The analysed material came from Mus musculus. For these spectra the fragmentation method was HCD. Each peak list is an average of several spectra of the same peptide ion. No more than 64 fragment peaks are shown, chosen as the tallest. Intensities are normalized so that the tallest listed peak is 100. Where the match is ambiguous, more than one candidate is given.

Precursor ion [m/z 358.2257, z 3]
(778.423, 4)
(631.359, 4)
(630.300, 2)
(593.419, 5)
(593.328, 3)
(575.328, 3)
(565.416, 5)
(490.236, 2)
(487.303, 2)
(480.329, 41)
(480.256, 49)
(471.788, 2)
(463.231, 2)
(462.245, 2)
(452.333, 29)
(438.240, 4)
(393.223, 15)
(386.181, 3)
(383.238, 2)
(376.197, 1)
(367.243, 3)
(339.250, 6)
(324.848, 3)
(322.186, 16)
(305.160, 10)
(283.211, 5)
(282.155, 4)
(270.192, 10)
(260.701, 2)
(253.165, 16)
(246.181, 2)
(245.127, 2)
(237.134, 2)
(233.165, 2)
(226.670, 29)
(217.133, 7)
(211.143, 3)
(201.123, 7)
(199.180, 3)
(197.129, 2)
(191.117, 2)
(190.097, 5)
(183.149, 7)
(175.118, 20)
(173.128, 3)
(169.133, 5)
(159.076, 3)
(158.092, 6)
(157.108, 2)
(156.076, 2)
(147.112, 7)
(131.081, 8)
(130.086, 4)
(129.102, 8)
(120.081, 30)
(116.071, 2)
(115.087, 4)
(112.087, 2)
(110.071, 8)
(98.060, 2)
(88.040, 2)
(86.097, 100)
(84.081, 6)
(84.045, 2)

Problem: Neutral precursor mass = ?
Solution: The neutral mass is 1071.655 Da, from (m/z − 1.00728) × 3.

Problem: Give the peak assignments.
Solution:
ion	m/z
y1 +R	175.118
y2 +F	322.186
y3 +A	393.223
y4 +S	480.256
b2 +IR	270.192
b3 +P	367.243
b4 +I	480.329
b5 +L	593.419
y1-18	157.108
y1-17	158.092
y2-17	305.160
y3-17	376.197
y4-18	462.245
y4-17	463.231
y5-18	575.328
b2-17	253.165
a3	339.250
a4	452.333
a5	565.416
internal SA-28	131.081
internal SA	159.076
internal LS-28	173.128
internal PI-28	183.149
internal LS	201.123
internal PI	211.143
Imm-L/I	86.097
Imm-R-17	112.087
Imm-F	120.081

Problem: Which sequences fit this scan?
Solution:
  IRPILSAFR | 0.99